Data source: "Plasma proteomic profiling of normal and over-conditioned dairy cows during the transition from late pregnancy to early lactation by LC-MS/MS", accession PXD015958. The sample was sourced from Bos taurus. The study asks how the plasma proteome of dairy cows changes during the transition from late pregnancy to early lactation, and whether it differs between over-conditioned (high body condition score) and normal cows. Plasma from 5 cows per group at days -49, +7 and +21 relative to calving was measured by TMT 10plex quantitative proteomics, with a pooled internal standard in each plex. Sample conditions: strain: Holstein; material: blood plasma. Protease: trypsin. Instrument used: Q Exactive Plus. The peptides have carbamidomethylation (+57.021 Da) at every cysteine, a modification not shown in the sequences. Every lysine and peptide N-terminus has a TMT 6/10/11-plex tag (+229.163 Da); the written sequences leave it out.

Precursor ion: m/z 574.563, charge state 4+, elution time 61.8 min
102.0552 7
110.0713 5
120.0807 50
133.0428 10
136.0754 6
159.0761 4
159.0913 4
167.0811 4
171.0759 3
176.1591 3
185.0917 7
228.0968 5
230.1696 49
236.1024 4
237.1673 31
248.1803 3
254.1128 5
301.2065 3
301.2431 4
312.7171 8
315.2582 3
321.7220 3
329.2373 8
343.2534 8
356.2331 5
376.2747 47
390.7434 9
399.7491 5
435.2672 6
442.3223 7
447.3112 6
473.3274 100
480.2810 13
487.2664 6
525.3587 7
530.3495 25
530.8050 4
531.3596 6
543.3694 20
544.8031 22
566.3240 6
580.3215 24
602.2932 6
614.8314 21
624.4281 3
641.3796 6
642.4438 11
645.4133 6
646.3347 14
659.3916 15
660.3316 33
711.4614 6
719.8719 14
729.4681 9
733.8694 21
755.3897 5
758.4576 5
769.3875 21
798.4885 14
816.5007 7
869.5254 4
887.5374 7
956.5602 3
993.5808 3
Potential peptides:
1. AADDKEACFAVEGPK	99%
Elemental formula: C92[13C]12H166N21[15N]3O31S
Intensity explained: 63%
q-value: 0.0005
Protein: Albumin (ALB, P02769)
Protein's organism: Bos taurus
Order not fixed by the main ion series: A2-D3
Explained peaks: 376.2747 y1 | 473.3274 y2 | 237.1673 y2(2+) | 530.3495 y3 | 659.3916 y4 | 758.4576 y5 | 301.2065 b1 | 487.2664 b3 | 602.2932 b4 | 480.2810 b5(2+) | 544.8031 b6(2+) | 580.3215 b7(2+) | 660.3316 b8(2+) | 733.8694 b9(2+) | 769.3875 b10(2+) | 641.3796 y4-H2O | 102.0552 imm. E | 120.0807 imm. F | 133.0428 imm. C(cam) | 230.1696 whole tag